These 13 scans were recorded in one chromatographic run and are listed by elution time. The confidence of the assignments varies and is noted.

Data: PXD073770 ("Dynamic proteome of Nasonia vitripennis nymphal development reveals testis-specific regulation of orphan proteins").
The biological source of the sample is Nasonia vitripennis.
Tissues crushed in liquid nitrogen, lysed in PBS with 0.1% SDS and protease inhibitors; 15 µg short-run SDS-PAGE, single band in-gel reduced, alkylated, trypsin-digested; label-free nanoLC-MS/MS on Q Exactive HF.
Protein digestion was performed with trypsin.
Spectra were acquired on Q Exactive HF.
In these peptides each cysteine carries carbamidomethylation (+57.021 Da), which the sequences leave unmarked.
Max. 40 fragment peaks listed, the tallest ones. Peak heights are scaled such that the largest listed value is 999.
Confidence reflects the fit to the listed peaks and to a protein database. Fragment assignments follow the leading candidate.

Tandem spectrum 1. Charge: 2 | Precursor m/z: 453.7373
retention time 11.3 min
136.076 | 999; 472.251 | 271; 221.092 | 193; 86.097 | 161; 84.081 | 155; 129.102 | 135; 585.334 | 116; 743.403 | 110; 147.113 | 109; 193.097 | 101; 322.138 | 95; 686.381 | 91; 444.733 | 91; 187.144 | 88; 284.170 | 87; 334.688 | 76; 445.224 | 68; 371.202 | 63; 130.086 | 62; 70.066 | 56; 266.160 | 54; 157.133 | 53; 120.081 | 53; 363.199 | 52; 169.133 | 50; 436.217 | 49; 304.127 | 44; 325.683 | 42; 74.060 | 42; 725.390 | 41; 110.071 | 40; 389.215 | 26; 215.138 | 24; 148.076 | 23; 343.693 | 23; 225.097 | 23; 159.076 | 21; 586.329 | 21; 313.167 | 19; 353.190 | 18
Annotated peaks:
  147.113 y1+ +K
  284.170 y2+ +H
  371.202 y3+ +S
  472.251 y4+ +T
  585.334 y5+ +I
  686.381 y6+ +T
  343.693 y6++
  743.403 y7+ +G
  221.092 b2+ +YG
  322.138 b3+ +T
  129.102 y1-H2O+
  130.086 y1-NH3+
  266.160 y2-H2O+
  353.190 y3-H2O+
  334.688 y6-H2O++
  725.390 y7-H2O+
  363.199 y7-H2O++
  304.127 b3-H2O+
  193.097 a2+
  444.733 p-H2O++
  445.224 p-NH3++
  159.076 internal GT
  187.144 internal TI-CO
  215.138 internal TI
  225.097 internal SH
  74.060 immonium T
  84.081 immonium K-NH3
  86.097 immonium L/I
  110.071 immonium H
  136.076 immonium Y
Peptide candidates:
1. YGTITSHK (99%)
Mass error: -0.7 ppm
Protein's organism: Nasonia vitripennis
Precursor neutral mass: 905.460 Da

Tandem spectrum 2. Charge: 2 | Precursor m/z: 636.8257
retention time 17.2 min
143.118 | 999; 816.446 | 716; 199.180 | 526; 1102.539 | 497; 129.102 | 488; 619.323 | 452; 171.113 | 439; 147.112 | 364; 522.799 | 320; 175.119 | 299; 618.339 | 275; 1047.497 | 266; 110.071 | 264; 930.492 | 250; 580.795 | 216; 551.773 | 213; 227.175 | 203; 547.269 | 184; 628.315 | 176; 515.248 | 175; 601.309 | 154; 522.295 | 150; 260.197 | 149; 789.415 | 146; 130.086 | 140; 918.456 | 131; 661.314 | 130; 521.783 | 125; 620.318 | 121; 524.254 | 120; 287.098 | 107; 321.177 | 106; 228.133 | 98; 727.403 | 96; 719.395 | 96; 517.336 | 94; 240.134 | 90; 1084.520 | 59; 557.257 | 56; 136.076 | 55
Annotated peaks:
  147.112 y1+ +K
  260.197 y2+ +L
  517.336 y4+ +EK
  719.395 y6+ +SD
  816.446 y7+ +P
  930.492 y8+ +N
  1102.539 y10+ +GD
  551.773 y10++
  601.309 y11++ +V
  171.113 b2+ +AV
  228.133 b3+ +G
  129.102 y1-H2O+
  130.086 y1-NH3+
  1084.520 y10-H2O+
  143.118 a2+
  628.315 p-NH3++
  287.098 internal GDN
  557.257 internal PSDEK
Peptide candidates:
1. AVGDNPSDEKLK (99%)
Mass error: +0.9 ppm
Precursor neutral mass: 1271.637 Da

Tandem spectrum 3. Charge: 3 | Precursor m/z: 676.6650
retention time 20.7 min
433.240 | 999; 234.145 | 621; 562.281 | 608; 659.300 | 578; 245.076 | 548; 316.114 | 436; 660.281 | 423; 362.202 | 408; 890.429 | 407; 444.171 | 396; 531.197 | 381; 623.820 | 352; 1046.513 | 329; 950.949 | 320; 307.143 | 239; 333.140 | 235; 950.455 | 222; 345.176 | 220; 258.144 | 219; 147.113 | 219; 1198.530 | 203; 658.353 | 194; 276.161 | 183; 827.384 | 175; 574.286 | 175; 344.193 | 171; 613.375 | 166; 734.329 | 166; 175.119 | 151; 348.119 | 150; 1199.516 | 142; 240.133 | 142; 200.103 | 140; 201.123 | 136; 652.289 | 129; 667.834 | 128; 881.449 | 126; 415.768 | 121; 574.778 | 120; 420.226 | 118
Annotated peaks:
  147.113 y1+ +K
  950.455 y17++
  827.384 b15++
  258.144 y2-H2O+
  950.949 y17++ isotope
Peptide candidates:
1. KGPAETVRPQNDDNMVEK (60%)
Precursor neutral mass: 2026.973 Da

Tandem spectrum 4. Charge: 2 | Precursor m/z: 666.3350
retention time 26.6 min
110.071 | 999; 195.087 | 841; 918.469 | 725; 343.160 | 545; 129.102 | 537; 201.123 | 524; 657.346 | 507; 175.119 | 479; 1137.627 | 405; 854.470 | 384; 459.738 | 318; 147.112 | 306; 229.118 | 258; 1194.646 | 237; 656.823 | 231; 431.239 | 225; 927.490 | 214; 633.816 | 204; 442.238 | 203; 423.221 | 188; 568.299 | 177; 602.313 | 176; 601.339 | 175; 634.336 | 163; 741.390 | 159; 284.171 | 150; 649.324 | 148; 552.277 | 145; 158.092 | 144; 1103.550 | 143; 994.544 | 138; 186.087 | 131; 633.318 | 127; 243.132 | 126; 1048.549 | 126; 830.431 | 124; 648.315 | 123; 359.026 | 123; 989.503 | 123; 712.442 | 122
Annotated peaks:
  175.119 y1+ +R
  918.469 y7+
  459.738 y7++
  989.503 y8+ +A
  1103.550 y9+ +N
  552.277 y9++
  229.118 b2+ +DI
  343.160 b3+ +N
  158.092 y1-NH3+
  854.470 y7-CH4SO+
  201.123 a2+
  634.336 p-CH4SO++
Peptide candidates:
1. DINAPEEM[Oxidation]KIR (90%)
Mass error: +0.3 ppm
Protein's organism: Nasonia vitripennis
Precursor neutral mass: 1330.655 Da
Probable second peptide in the scan: HGPISVAIDASHK, 2+, precursor 666.36. Ions: y1+ 147.112, b2+ 195.087, y2+ 284.171, y4+ 442.238, y7+ 741.390, y9+ 927.490, y11+ 1137.627, y12+ 1194.646

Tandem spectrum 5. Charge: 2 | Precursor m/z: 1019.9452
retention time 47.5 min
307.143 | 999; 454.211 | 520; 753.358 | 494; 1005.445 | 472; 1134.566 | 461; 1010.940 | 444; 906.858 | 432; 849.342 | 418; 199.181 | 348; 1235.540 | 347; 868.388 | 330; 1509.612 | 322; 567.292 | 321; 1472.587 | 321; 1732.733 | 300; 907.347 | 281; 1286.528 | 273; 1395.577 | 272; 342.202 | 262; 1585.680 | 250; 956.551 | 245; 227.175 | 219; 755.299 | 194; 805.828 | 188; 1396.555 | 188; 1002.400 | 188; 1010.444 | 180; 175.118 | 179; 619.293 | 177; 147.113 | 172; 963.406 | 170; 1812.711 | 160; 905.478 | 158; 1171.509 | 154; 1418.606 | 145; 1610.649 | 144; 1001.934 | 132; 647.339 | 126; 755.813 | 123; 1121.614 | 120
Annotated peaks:
  147.113 y1+ +K
  307.143 y2+ +C
  454.211 y3+ +F
  567.292 y4+ +L
  753.358 y6+ +GE
  868.388 y7+ +D
  1005.445 y8+ +H
  1235.540 y10+ +TE
  1395.577 y11+ +C
  1509.612 y12+ +N
  755.299 y12++
  1610.649 y13+ +T
  805.828 y13++
  849.342 y14++ +S
  1812.711 y15+ +D
  906.858 y15++
  963.406 y16++ +L
  227.175 b2+ +LL
  342.202 b3+ +D
  1171.509 b10+
  1286.528 b11+ +D
  1472.587 b13+ +GE
  1585.680 b14+ +L
  1732.733 b15+ +F
  199.181 a2+
  1010.940 p-H2O++
Peptide candidates:
1. LLDSTNCTEHDGELFCK (99%)
Mass error: -0.7 ppm
Precursor neutral mass: 2037.876 Da

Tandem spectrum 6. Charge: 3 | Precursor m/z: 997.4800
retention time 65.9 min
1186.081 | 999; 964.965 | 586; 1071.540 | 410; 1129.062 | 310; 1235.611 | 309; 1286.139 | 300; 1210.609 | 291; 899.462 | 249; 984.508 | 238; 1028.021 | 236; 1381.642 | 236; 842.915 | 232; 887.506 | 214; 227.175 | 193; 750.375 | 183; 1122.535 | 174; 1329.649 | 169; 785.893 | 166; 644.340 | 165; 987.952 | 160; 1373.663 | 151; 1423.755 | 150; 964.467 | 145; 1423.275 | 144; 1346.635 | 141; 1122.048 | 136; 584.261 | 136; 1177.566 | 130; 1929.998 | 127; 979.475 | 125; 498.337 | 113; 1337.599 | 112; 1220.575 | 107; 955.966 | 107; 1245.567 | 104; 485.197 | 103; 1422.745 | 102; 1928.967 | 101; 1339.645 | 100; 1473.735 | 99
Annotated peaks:
  498.337 y4+
  887.506 y7+ +YPE
  644.340 y10++ +ERD
  750.375 y12++ +PD
  785.893 y13++ +A
  842.915 y14++ +N
  899.462 y15++ +L
  984.508 y17++ +GI
  1028.021 y18++ +S
  1071.540 y19++ +S
  1129.062 y20++ +D
  1186.081 y21++ +N
  1235.611 y22++ +V
  1286.139 y23++ +T
  1329.649 y24++ +S
  1177.566 y21-NH3++
  227.175 internal IL
Peptide candidates:
1. GSTSSTVNDSSGILNAPDERDYPEPILR (99%)
Mass error: -2.8 ppm
Precursor neutral mass: 2989.418 Da

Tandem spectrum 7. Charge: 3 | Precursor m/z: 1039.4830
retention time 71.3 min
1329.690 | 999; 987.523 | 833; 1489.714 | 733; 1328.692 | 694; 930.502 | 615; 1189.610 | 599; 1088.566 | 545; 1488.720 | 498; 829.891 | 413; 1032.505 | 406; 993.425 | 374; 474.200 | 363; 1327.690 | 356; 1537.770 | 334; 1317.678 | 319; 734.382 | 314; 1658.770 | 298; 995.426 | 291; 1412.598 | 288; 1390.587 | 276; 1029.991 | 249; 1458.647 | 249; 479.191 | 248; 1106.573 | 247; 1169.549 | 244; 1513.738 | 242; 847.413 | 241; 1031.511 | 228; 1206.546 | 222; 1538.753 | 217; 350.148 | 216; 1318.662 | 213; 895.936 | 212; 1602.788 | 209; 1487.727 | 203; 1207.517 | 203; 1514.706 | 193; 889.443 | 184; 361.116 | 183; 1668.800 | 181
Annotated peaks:
  734.382 y7+
  930.502 y9+ +PV
  987.523 y10+ +G
  1088.566 y11+ +T
  1189.610 y12+ +T
  1317.678 y13+ +Q
  1537.770 y15+ +GY
  479.191 b4-H2O+
Peptide candidates:
1. MPHMPTTGYYDATLGYQTTGPVTSLGNSR (90%)
Mass error: -3.4 ppm
Protein's organism: Nasonia vitripennis
Precursor neutral mass: 3115.427 Da

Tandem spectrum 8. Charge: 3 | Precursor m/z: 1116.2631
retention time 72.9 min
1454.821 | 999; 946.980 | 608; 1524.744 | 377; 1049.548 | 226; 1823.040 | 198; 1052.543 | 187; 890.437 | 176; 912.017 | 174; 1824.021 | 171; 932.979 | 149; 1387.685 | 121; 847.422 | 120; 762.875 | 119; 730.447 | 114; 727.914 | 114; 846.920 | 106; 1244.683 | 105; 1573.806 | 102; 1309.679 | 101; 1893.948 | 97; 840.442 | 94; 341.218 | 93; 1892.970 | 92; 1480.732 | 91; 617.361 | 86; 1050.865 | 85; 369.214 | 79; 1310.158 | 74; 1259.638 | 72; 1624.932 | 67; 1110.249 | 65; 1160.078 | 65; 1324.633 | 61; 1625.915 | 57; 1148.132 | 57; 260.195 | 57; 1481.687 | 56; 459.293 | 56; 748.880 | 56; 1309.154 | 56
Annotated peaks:
  260.195 y2+ +IK
  459.293 y4+ +AQ
  617.361 y6+ +SA
  730.447 y7+ +L
  1244.683 y12+
  1454.821 y14+ +PL
  727.914 y14++
  1624.932 y16+ +GI
  1823.040 y18+ +PT
  912.017 y18++
  1148.132 y22++
  1049.548 y30+++
  1052.543 b10+
  1387.685 b13+ +YAT
  1524.744 b14+ +H
  762.875 b14++
  890.437 b17++ +PTG
  1892.970 b18+ +I
  946.980 b18++
  1160.078 b22++
  1259.638 b24++ +QA
  1309.154 b25++ +V
  1110.249 p-H2O+++
  369.214 internal PTGI
Peptide candidates:
1. TVPESIGRPDYATHPTGIPLSEQAVLSAAQIK (90%)
Mass error: +3.2 ppm
Protein's organism: Nasonia vitripennis
Precursor neutral mass: 3345.767 Da

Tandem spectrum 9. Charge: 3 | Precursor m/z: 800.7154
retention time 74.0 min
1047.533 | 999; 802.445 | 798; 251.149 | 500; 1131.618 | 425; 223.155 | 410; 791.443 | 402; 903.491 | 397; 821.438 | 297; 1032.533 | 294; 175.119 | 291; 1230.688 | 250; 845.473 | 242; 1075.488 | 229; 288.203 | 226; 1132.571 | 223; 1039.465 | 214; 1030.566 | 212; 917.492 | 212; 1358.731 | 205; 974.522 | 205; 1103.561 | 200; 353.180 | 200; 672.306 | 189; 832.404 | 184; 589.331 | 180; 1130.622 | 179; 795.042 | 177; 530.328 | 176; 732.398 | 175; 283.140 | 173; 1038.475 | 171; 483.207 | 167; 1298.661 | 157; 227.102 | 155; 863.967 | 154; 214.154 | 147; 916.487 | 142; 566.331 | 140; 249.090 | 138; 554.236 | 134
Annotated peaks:
  175.119 y1+ +R
  288.203 y2+ +L
  530.328 y4+ +LE
  732.398 y6+ +SD
  845.473 y7+ +L
  974.522 y8+ +E
  832.404 y15++
  1075.488 y19++
  251.149 b2+ +HL
  223.155 a2+
  795.042 p-NH3+++
Peptide candidates:
1. HLEDELSSFSSGHELSDLELR (90%)
Mass error: +0.1 ppm
Precursor neutral mass: 2399.124 Da

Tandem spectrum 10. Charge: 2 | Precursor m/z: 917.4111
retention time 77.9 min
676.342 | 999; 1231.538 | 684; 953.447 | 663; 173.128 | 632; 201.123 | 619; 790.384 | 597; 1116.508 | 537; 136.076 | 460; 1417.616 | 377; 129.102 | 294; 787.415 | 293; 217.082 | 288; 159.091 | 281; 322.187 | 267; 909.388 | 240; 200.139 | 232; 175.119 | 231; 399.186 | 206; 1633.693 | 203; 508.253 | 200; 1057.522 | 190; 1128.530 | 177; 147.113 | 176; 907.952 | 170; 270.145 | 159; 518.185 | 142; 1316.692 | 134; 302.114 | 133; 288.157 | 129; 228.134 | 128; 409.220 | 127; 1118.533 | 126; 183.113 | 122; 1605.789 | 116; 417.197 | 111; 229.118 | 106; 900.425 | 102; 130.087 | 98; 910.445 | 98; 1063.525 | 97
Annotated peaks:
  175.119 y1+ +R
  322.187 y2+ +F
  508.253 y4+ +GE
  676.342 y6+ +PA
  790.384 y7+ +N
  953.447 y8+ +Y
  1116.508 y9+ +Y
  1231.538 y10+ +D
  1417.616 y11+ +W
  1633.693 y13+ +SE
  201.123 b2+ +SI
  288.157 b3+ +S
  417.197 b4+ +E
  183.113 b2-H2O+
  270.145 b3-H2O+
  399.186 b4-H2O+
  173.128 a2+
  217.082 internal SE
  302.114 internal WD
  518.185 internal SEWD
  136.076 immonium Y
  159.091 immonium W
Peptide candidates:
1. SISEWDYYNPAGEFR (99%)
Mass error: +3.9 ppm
Protein's organism: Nasonia vitripennis
Precursor neutral mass: 1832.808 Da

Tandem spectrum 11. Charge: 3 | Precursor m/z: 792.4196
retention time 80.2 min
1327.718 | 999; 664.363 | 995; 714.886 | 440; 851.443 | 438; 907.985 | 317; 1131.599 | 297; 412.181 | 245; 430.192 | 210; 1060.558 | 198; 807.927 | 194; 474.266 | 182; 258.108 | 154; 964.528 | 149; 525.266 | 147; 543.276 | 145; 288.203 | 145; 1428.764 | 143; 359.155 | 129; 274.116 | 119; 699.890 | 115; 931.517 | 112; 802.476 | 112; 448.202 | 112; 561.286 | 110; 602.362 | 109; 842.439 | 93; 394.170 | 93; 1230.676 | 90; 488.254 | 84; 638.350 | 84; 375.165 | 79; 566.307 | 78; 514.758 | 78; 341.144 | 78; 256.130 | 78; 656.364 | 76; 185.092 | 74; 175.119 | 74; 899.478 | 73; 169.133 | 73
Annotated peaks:
  175.119 y1+ +R
  288.203 y2+ +L
  474.266 y4+ +GE
  602.362 y5+ +K
  802.476 y7+ +TV
  931.517 y8+ +E
  1060.558 y9+ +E
  1131.599 y10+ +A
  566.307 y10++
  1230.676 y11+ +V
  1327.718 y12+ +P
  664.363 y12++
  1428.764 y13+ +T
  714.886 y13++
  807.927 y14++ +W
  851.443 y15++ +S
  907.985 y16++ +L
  964.528 y17++ +L
  448.202 b5+
  561.286 b6+ +L
  842.439 y15-H2O++
  899.478 y16-NH3++
  258.108 b3-H2O+
  359.155 b4-H2O+
  430.192 b5-H2O+
  543.276 b6-H2O+
  656.364 b7-H2O+
  274.116 internal SW
  375.165 internal SWT
Peptide candidates:
1. SSTTALLSWTPVAEETVKGELR (99%)
Mass error: -0.4 ppm
Precursor neutral mass: 2374.237 Da

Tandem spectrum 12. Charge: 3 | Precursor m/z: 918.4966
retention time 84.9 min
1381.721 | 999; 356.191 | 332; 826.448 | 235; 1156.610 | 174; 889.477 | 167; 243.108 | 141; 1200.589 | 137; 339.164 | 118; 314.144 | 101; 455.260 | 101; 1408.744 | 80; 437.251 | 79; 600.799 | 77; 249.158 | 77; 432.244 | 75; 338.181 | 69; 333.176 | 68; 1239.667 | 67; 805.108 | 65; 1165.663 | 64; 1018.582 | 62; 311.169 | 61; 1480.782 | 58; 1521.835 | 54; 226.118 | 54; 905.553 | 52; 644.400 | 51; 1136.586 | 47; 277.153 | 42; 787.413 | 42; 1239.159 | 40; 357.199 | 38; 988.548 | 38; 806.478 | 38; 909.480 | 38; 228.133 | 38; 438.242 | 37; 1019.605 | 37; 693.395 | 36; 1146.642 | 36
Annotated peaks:
  1200.589 y10+
  600.799 y10++
  1239.159 y23++
  826.448 y23+++
  277.153 b2+ +YL
  356.191 b3-H2O+
  249.158 a2+
  1239.667 y23++ isotope
Peptide candidates:
1. YLPPATQVVLVSATLPHEILEM[Oxidation]TSK (60%)
Precursor neutral mass: 2752.468 Da

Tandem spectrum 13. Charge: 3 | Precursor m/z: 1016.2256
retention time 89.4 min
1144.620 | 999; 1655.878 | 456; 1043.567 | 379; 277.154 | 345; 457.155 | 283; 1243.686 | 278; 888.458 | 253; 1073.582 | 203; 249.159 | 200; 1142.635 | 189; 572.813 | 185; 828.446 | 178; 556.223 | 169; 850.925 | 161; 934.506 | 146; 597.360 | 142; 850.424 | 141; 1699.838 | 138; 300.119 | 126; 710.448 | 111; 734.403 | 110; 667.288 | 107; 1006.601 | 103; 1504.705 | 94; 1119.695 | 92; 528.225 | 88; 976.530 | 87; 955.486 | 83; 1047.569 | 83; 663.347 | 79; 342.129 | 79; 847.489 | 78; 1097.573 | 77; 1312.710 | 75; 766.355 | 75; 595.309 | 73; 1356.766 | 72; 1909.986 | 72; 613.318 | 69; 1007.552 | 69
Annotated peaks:
  734.403 y7+
  847.489 y8+ +L
  976.530 y9+ +E
  1047.569 y10+ +A
  1144.620 y11+ +P
  572.813 y11++
  1243.686 y12+ +V
  1699.838 y16+
  850.424 y16++
  1909.986 y18+ +PL
  955.486 y18++
  597.360 b6+
  710.448 b7+ +I
  1006.601 b10-H2O+
  342.129 internal PED
  457.155 internal PEDD
  556.223 internal PEDDV
  850.925 y16++ isotope
Peptide candidates:
1. LLEGLAIVQSIPLPEDDVPAELTQASLSK (90%)
Mass error: +2.1 ppm
Precursor neutral mass: 3045.655 Da